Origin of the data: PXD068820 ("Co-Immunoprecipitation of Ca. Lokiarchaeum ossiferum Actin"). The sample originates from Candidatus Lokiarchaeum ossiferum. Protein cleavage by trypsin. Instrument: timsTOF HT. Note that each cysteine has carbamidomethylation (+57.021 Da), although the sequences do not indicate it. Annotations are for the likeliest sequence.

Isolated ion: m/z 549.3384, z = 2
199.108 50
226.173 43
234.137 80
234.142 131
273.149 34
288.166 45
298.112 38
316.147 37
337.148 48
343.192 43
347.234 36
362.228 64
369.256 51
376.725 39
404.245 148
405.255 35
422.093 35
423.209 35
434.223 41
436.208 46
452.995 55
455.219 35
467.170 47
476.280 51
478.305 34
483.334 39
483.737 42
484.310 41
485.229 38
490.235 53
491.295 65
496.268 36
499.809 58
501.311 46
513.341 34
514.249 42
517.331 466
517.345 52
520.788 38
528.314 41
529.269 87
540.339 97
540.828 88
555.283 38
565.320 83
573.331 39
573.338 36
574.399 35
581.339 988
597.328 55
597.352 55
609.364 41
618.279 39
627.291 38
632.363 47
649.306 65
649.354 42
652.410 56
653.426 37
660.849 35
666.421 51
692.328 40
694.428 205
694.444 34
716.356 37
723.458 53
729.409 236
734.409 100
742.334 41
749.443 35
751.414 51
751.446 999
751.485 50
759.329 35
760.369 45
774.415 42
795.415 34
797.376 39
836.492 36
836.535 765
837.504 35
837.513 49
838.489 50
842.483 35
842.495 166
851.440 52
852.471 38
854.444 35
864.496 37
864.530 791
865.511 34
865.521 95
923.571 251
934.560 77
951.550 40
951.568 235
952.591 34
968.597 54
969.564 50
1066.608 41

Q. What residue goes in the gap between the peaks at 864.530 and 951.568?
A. The difference is 87.038, which corresponds to serine (S), residue mass 87.032.

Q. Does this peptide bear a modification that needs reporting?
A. No, nothing to report.

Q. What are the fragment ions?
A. 234.142 -> y(2); 347.234 -> y(3); 369.256 -> b(3); 404.245 -> y(4); 476.280 -> b(9)++; 491.295 -> y(9)-NH3++; 499.809 -> y(9)++; 517.331 -> y(5); 540.339 -> precursor-H2O++; 540.828 -> precursor-NH3++; 581.339 -> b(5); 632.363 -> y(6); 694.428 -> b(6); 729.409 -> y(7); 734.409 -> b(7)-NH3; 751.446 -> b(7); 836.535 -> a(8); 842.495 -> y(8); 864.530 -> b(8); 923.571 -> a(9); 951.568 -> b(9)

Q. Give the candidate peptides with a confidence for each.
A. VRIPDLGISK
How sure: almost certain